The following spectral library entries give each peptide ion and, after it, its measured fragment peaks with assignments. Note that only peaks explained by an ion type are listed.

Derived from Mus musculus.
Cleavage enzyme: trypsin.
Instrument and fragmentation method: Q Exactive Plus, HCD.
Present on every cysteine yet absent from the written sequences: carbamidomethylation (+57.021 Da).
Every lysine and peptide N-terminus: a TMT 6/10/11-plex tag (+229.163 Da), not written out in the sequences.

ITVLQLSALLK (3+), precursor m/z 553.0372
101.0709 : 17 imm(Q)
230.1692 : 51 cleaved tag
254.1483 : 7 LSA-H2O internal
272.1592 : 4 LSA internal
315.2578 : 3 a1
328.7294 : 20 y4-NH3++
343.2520 : 13 b1
376.2737 : 99 y1
426.2900 : 3 b2-H2O
444.2993 : 25 b2
489.3573 : 79 y2
515.3721 : 9 a3
525.3565 : 8 b3-H2O
543.3679 : 100 b3
602.4413 : 35 y3
628.4551 : 2 a4
656.4506 : 73 b4
673.4765 : 23 y4
756.5114 : 3 a5
760.5062 : 14 y5
784.5078 : 58 b5
873.5895 : 3 y6
966.6122 : 3 b7-H2O
Assignment confidence: 0.99

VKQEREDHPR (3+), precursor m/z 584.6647
110.0710 : 14 imm(H)
112.0869 : 7 imm(R-NH3)
157.1077 : 5 y1-H2O
158.0915 : 7 y1-NH3
175.1180 : 53 y1
230.1689 : 49 cleaved tag
235.1176 : 7 HP internal
254.1600 : 2 y2-H2O
255.1437 : 23 y2-NH3
272.1703 : 19 y2
301.2422 : 6 a1
329.2375 : 4 b1
391.2173 : 4 y3-H2O
392.2017 : 7 y3-NH3
401.1769 : 4 RED internal
405.2024 : 4 y6++
409.2284 : 93 y3
472.3008 : 3 b4++
524.2565 : 6 y4
550.3495 : 4 b5++
578.6610 : 5 precursor-H2O+++
578.9909 : 47 precursor-NH3+++
614.8706 : 9 b6++
663.8712 : 26 b7-NH3++
672.3843 : 100 b7++
732.4000 : 6 b8-NH3++
740.9134 : 12 b8++
Assignment confidence: 0.99

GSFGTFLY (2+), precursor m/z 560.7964
120.0807 : 100 imm(F)
136.0754 : 50 imm(Y)
182.0807 : 20 y1
207.1120 : 2 SF-CO internal
230.1695 : 19 cleaved tag
235.1067 : 2 SF internal
259.1955 : 1 a1
287.1907 : 5 b1
295.1644 : 6 y2
346.2278 : 4 a2
374.2227 : 12 b2
493.2959 : 6 a3
521.2910 : 12 b3
550.3168 : 2 a4
578.3119 : 23 b4
651.3643 : 28 a5
661.3491 : 42 b5-H2O
679.3590 : 58 b5
798.4320 : 21 a6
808.4152 : 6 b6-H2O
826.4262 : 19 b6
939.5066 : 2 b7
Assignment confidence: 0.99

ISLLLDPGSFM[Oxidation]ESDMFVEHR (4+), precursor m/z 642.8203
102.0551 : 4 imm(E)
104.0530 : 7 imm(M)
110.0713 : 12 imm(H)
120.0806 : 54 imm(F)
155.0809 : 17 PG internal
158.0917 : 4 y1-NH3
175.1184 : 40 y1
183.1123 : 2 SL-H2O internal
185.0914 : 10 DP-CO internal
199.1798 : 7 LL-CO internal
201.1226 : 5 SL internal
207.1122 : 6 SF-CO internal
213.0862 : 7 DP internal
224.1021 : 7 PGS-H2O internal
227.1747 : 4 LL internal
229.1175 : 17 LD internal
230.1694 : 35 cleaved tag
235.1067 : 3 SF internal
242.1125 : 18 PGS internal
249.0985 : 4 EH-H2O internal
259.0739 : 2 M[Oxidation]E-H2O internal
267.1076 : 4 EH internal
270.1074 : 4 DPG internal
274.1176 : 6 GSF-H2O internal
277.0841 : 5 M[Oxidation]E internal
292.1283 : 3 GSF internal
294.1660 : 3 y2-H2O
295.1102 : 4 FM[Oxidation] internal
295.1507 : 6 y2-NH3
312.1766 : 56 y2
315.2581 : 14 a1
342.2010 : 4 LLD internal
343.2530 : 24 b1
357.1378 : 2 DPGS internal
389.1803 : 6 PGSF internal
402.2898 : 4 a2
412.2746 : 8 b2-H2O
423.2085 : 3 y3-H2O
424.1526 : 2 FM[Oxidation]E internal
424.1903 : 3 y3-NH3
430.2848 : 60 b2
441.2189 : 27 y3
479.1426 : 3 M[Oxidation]ESD internal
515.3738 : 24 a3
525.3580 : 15 b3-H2O
536.2162 : 3 PGSFM[Oxidation] internal
540.2871 : 27 y4
543.3687 : 100 b3
628.4569 : 10 a4
648.7662 : 2 y10++
656.4520 : 95 b4
665.2584 : 5 PGSFM[Oxidation]E internal
687.3547 : 22 y5
769.5352 : 10 b5
810.8550 : 5 y14-CH4SO++
811.3572 : 6 y14-CH4SO++ M+1
818.3945 : 20 y6
842.8549 : 9 y14++
884.5617 : 25 b6
933.4204 : 8 y7
1020.4517 : 15 y8
1131.4855 : 3 y9-H2O
1149.4939 : 11 y9
1232.5317 : 7 y10-CH4SO
1379.5912 : 2 y11-CH4SO
Assignment confidence: 0.99

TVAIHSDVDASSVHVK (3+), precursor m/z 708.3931
110.0711 : 100 imm(H)
187.1069 : 2 SV internal
203.0652 : 3 SD internal
209.1387 : 11 VH-CO internal
215.1018 : 2 DV internal
225.0968 : 5 HS internal
230.1690 : 36 cleaved tag
237.1333 : 12 VH internal
251.1486 : 3 IH internal
303.2213 : 5 a1
306.7035 : 34 y3++
322.1133 : 2 HSD-H2O internal
324.1645 : 3 SVH internal
331.2161 : 13 b1
340.1231 : 7 HSD internal
356.2371 : 3 y4++
376.2365 : 21 b5++
376.2736 : 76 y1
399.7534 : 3 y5++
402.2896 : 5 a2
410.7453 : 2 b6-H2O++
411.1962 : 4 SSVH internal
412.2742 : 2 b2-H2O
419.7504 : 13 b6++
430.2842 : 20 b2
443.2686 : 3 y6++
468.2588 : 17 b7-H2O++
473.3260 : 4 a3
475.3419 : 61 y2
477.2640 : 61 b7++
478.7873 : 6 y7++
501.3208 : 53 b3
517.7917 : 2 b8-H2O++
526.7983 : 12 b8++
575.3058 : 8 b9-H2O++
584.3113 : 49 b9++
585.8331 : 2 y9++
586.4100 : 7 a4
610.8217 : 2 b10-H2O++
612.4000 : 48 y3
614.4044 : 63 b4
619.8295 : 17 b10++
654.3400 : 9 b11-H2O++
663.3452 : 6 b11++
686.8609 : 2 y11++
697.8547 : 10 b12-H2O++
702.3937 : 4 precursor-H2O+++
711.4677 : 9 y4
723.4698 : 2 a5
747.3887 : 6 b13-H2O++
751.4619 : 10 b5
755.3950 : 3 y12++
798.4986 : 10 y5
824.9197 : 2 b14++
825.4217 : 2 b14++ M+1
838.4925 : 2 b6
885.5311 : 9 y6
953.5221 : 6 b7
956.5664 : 6 y7
1052.5847 : 2 b8
1071.5935 : 6 y8
1167.6151 : 6 b9
1170.6531 : 2 y9
1285.6851 : 2 y10
1372.7096 : 2 y11
Assignment confidence: 0.90